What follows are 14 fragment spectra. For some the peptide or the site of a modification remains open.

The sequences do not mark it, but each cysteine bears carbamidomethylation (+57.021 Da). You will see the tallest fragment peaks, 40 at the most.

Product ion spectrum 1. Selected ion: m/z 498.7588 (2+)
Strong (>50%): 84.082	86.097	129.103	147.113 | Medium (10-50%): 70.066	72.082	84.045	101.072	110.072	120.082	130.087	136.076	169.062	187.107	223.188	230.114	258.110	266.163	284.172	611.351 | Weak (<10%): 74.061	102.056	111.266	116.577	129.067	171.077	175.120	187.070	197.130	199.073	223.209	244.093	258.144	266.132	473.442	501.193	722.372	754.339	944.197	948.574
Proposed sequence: [Formyl]-TGAQDLVHK [0.85]
Intensity explained: 79%
Backbone bonds with an ion: 6 of 8
Explained peaks:
  147.113 y1
  284.172 y2
  611.351 y5
  187.070 b2
  258.110 b3
  501.193 b5
  129.103 y1-H2O
  130.087 y1-NH3
  266.163 y2-H2O
  722.372 y6-NH3
  169.062 b2-H2O
  102.056 a1
  230.114 a3
  129.067 internal GA
  244.093 internal QD
  72.082 immonium V
  74.061 immonium T
  84.045 immonium Q-NH3
  84.082 immonium K-NH3
  86.097 immonium L/I
  101.072 immonium Q
  110.072 immonium H

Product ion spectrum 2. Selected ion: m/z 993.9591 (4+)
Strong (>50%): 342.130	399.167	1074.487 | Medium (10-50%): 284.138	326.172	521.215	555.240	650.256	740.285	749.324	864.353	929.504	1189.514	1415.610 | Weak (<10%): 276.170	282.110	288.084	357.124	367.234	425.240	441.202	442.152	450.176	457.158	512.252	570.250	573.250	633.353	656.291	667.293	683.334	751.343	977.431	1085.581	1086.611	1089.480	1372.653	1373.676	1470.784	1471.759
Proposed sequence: EDFKPTQGGEIGITLN[Deamidated]GDATLPWDPEDPLDVEACDR picked at isotope +1 [0.75]; else EDFKPTQGGEIGITLNGDATLPWDPEDPLDVEACDR picked at isotope +2 [0.15]
Explained peaks for the leading candidate:
  450.176 y3
  521.215 y4
  650.256 y5
  749.324 y6
  864.353 y7
  977.431 y8
  1074.487 y9
  1189.514 y10
  1415.610 y12
  1089.480 b10
  276.170 internal FK
  284.138 internal PW
  288.084 internal N[Deamidated]GD
  326.172 internal DPL
  342.130 internal DPE
  399.167 internal PWD
  425.240 internal PLDV
  457.158 internal DPED
  512.252 internal LPWD
  570.250 internal PTQGGE
  667.293 internal PEDPLD
  740.285 internal PWDPED

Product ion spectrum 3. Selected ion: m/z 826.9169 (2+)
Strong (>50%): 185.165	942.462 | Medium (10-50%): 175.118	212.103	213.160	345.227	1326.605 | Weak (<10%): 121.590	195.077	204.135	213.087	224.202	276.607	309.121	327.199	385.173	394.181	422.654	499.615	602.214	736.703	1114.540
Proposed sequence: IVNPDATPQEQDAVR [0.90]
Intensity explained: 81%
Backbone bonds with an ion: 6 of 14
Cleavage: one end was not made by the enzyme
Explained peaks:
  175.118 y1
  345.227 y3
  942.462 y8
  1114.540 y10
  1326.605 y12
  213.160 b2
  327.199 b3
  185.165 a2
  212.103 internal NP
  213.087 internal PD
  385.173 internal PDAT

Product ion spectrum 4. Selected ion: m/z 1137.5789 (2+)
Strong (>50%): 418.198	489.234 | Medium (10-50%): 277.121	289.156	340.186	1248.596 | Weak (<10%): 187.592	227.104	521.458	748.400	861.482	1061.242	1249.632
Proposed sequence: [Formyl]-IFEAVPELVGGSADLTGSNLTR [0.40]
Explained peaks:
  748.400 y7
  861.482 y8
  289.156 b2
  418.198 b3
  489.234 b4
  227.104 internal PE
  277.121 internal FE
  340.186 internal PEL

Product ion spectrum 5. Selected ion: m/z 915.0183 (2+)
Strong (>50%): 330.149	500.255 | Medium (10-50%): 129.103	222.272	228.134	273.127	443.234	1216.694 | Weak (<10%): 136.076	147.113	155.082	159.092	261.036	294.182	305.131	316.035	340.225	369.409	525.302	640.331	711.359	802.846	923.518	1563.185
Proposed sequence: [Formyl]-LMGLGLPGSGLLDAIVFK [0.40]
Explained peaks:
  147.113 y1
  294.182 y2
  1216.694 y12
  273.127 b2
  330.149 b3
  443.234 b4
  500.255 b5
  129.103 y1-H2O
  155.082 internal PG
  228.134 internal GLG
  525.302 internal PGSGLL

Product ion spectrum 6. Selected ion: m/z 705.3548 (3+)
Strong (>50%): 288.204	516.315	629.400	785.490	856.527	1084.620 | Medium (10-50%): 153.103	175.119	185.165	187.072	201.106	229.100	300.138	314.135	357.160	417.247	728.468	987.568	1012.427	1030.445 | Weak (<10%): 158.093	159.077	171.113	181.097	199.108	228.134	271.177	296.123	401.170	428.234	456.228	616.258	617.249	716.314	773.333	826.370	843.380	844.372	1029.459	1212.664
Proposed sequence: ADPTDSSQ[Deamidated]VGAPMAGVLVELR [0.65]; else ADPTDSSQVGAPMAGVLVELR picked at isotope +1 [0.25]
Explained peaks for the leading candidate:
  175.119 y1
  288.204 y2
  417.247 y3
  516.315 y4
  629.400 y5
  728.468 y6
  785.490 y7
  856.527 y8
  987.568 y9
  1084.620 y10
  187.072 b2
  158.093 y1-NH3
  271.177 y2-NH3
  1012.427 b11-H2O
  159.077 a2
  171.113 internal PT-CO
  181.097 internal PT-H2O
  199.108 internal PT
  201.106 internal PM-CO
  228.134 internal VGA
  229.100 internal PM
  296.123 internal DPT-H2O
  300.138 internal APM
  314.135 internal DPT
  357.160 internal GAPM
  401.170 internal PTDS
  456.228 internal PMAGV

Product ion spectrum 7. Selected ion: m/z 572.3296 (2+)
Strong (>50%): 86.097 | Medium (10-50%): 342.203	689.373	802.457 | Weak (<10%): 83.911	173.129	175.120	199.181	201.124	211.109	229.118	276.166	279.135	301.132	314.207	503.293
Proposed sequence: [Formyl]-SLIIWNLTR [0.80]; else S[Formyl]LIIWNLTR [0.05]
Explained peaks for the leading candidate:
  175.120 y1
  276.166 y2
  503.293 y4
  689.373 y5
  802.457 y6
  229.118 b2
  342.203 b3
  211.109 b2-H2O
  201.124 a2
  314.207 a3
  301.132 internal WN
  86.097 immonium L/I

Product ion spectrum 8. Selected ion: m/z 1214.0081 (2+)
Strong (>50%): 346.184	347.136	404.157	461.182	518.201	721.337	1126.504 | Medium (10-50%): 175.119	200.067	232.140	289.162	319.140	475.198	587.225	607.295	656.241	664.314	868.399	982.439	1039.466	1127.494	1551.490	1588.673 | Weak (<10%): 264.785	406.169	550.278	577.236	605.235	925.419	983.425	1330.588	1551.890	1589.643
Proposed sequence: [Formyl]-GGGFGGGSSFGGGSGFSGGGFGGGGFGGGR [0.90]
Intensity explained: 88%
Backbone bonds with an ion: 21 of 29
Explained peaks:
  175.119 y1
  232.140 y2
  289.162 y3
  346.184 y4
  550.278 y6
  607.295 y7
  664.314 y8
  721.337 y9
  868.399 y10
  925.419 y11
  982.439 y12
  1039.466 y13
  1126.504 y14
  1330.588 y16
  1588.673 y20
  200.067 b3
  347.136 b4
  404.157 b5
  461.182 b6
  518.201 b7
  605.235 b8
  587.225 b8-H2O
  319.140 a4
  577.236 a8

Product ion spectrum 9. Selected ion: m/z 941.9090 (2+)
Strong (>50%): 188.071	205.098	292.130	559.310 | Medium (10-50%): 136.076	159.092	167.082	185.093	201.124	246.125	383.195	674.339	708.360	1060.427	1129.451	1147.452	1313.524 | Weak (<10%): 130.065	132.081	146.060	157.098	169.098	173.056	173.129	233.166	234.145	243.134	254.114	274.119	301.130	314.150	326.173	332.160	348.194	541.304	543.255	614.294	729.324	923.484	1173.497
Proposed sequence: IEYHADDTDSPSFLSW [0.99]
Intensity explained: 43%
Backbone bonds with an ion: 8 of 15
Cleavage: one end was not made by the enzyme
Explained peaks:
  205.098 y1
  292.130 y2
  243.134 b2
  543.255 b4
  614.294 b5
  729.324 b6
  1060.427 b9
  1147.452 b10
  274.119 y2-H2O
  1129.451 b10-H2O
  1313.524 b12-H2O
  314.150 internal PSF-H2O
  332.160 internal PSF
  348.194 internal SFL
  136.076 immonium Y
  159.092 immonium W

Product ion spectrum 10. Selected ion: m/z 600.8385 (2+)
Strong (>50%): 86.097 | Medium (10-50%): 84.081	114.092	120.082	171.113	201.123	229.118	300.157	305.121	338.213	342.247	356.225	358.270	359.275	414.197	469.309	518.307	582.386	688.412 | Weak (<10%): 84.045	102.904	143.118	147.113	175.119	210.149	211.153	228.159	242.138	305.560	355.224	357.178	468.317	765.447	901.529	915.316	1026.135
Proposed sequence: [Formyl]-SLAGGVGIPFVR [0.80]; else S[Formyl]LAGGVGIPFVR [0.05]
Explained peaks for the leading candidate:
  175.119 y1
  518.307 y4
  688.412 y6
  901.529 y9
  229.118 b2
  300.157 b3
  357.178 b4
  414.197 b5
  201.123 a2
  143.118 internal GI-CO
  171.113 internal GI
  86.097 immonium L/I
  120.082 immonium F

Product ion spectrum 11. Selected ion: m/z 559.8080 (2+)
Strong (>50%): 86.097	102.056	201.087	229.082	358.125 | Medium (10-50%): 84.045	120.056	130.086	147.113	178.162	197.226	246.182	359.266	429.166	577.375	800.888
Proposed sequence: [Formyl]-EAEAIAFLVK [0.90]
Intensity explained: 88%
Backbone bonds with an ion: 7 of 9
Explained peaks:
  147.113 y1
  246.182 y2
  359.266 y3
  577.375 y5
  229.082 b2
  358.125 b3
  429.166 b4
  130.086 y1-NH3
  201.087 a2
  84.045 immonium E-H2O
  86.097 immonium L/I
  102.056 immonium E

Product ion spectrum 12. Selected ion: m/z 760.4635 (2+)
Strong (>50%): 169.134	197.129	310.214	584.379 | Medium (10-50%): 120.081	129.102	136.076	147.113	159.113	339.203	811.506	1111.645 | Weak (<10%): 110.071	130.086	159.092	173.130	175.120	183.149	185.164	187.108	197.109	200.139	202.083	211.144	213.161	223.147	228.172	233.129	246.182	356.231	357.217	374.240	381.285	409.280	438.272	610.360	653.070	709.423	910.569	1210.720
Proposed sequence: PVIVSNVGGIPLQVK [0.99]
Intensity explained: 88%
Backbone bonds with an ion: 9 of 14
Explained peaks:
  147.113 y1
  246.182 y2
  374.240 y3
  584.379 y5
  811.506 y8
  910.569 y9
  1111.645 y11
  1210.720 y12
  197.129 b2
  310.214 b3
  409.280 b4
  610.360 b6
  709.423 b7
  129.102 y1-H2O
  130.086 y1-NH3
  228.172 y2-H2O
  356.231 y3-H2O
  357.217 y3-NH3
  169.134 a2
  381.285 a4
  159.113 internal VS-CO
  183.149 internal IP-CO
  185.164 internal VI-CO
  187.108 internal VS
  202.083 internal SN
  211.144 internal IP
  213.161 internal VI
  339.203 internal PLQ
  438.272 internal PLQV

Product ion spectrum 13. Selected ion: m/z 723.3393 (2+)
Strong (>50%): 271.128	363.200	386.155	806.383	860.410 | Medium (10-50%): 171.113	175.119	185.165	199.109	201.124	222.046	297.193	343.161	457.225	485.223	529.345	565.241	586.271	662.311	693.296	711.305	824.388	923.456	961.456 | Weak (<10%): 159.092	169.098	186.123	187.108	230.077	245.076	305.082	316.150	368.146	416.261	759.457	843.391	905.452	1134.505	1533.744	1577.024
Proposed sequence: [Formyl]-IEDVTPTPSDSTR [0.85]
Intensity explained: 62%
Backbone bonds with an ion: 7 of 12
Explained peaks:
  175.119 y1
  363.200 y3
  662.311 y6
  860.410 y8
  961.456 y9
  271.128 b2
  386.155 b3
  485.223 b4
  586.271 b5
  843.391 y8-NH3
  368.146 b3-H2O
  457.225 a4
  171.113 internal TP-CO
  199.109 internal TP
  201.124 internal VT
  245.076 internal ED
  316.150 internal DVT

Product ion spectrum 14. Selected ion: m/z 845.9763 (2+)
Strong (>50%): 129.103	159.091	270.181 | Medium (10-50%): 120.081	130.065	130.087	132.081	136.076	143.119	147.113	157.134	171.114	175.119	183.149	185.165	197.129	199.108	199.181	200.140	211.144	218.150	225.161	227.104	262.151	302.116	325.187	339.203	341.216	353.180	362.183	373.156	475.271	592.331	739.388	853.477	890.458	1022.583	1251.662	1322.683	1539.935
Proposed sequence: VGIVANN[Deamidated]GILFSSSALK [0.70]; else VGIVAN[Deamidated]NGILFSSSALK [0.15]
Explained peaks for the leading candidate:
  147.113 y1
  592.331 y6
  739.388 y7
  1022.583 y10
  1251.662 y12
  1322.683 y13
  270.181 b3
  130.087 y1-NH3
  129.103 a2
  341.216 internal GIVA
  120.081 immonium F

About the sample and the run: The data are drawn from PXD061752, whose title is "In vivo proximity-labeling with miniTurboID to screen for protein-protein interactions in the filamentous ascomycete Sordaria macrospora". The sample was prepared from Sordaria macrospora. Cleaved with trypsin. Data acquired on Q Exactive HF. Multiply charged fragments may be listed at their singly charged m/z, since the data were charge-deconvoluted.